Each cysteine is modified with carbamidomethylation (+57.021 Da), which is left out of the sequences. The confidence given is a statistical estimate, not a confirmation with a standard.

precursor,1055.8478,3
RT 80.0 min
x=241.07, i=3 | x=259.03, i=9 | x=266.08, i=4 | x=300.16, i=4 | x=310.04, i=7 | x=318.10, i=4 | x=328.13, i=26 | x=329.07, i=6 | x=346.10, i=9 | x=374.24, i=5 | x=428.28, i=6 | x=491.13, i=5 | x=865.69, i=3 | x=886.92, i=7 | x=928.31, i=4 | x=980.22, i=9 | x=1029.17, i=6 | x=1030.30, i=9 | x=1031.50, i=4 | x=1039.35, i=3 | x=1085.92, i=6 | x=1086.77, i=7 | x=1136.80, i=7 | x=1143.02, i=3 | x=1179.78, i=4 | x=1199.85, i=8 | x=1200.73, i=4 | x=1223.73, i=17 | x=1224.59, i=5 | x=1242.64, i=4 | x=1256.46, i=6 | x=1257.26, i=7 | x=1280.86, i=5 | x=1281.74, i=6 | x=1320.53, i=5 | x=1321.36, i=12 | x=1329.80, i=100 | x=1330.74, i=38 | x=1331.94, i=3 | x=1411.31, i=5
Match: (fo)-TESYPDSSTLVIDIAERDDSGVYHINLK (40%)
Assignments:
- b2-H2O, 241.07
- b2, 259.03
- a3, 318.10
- b3-H2O, 328.13
- b3, 346.10
- y3, 374.24
- b4-H2O, 491.13
- y15^2, 865.69
- y18^2, 1029.17
- y9, 1030.30
- y21^2, 1179.78
- y11-H2O, 1242.64
- y23^2, 1280.86
- b12, 1321.36

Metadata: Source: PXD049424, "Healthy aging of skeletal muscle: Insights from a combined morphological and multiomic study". organism=Homo sapiens. Sample conditions: material: skeletal muscle biopsy; clinical group: healthy (no neuromuscular disorder); extract: whole tissue protein lysate, tryptic digest. The digesting enzyme was trypsin. MS2 spectra: HCD, acquired on Orbitrap Fusion Lumos. Fragment masses are of low resolution, good to about 0.5 m/z.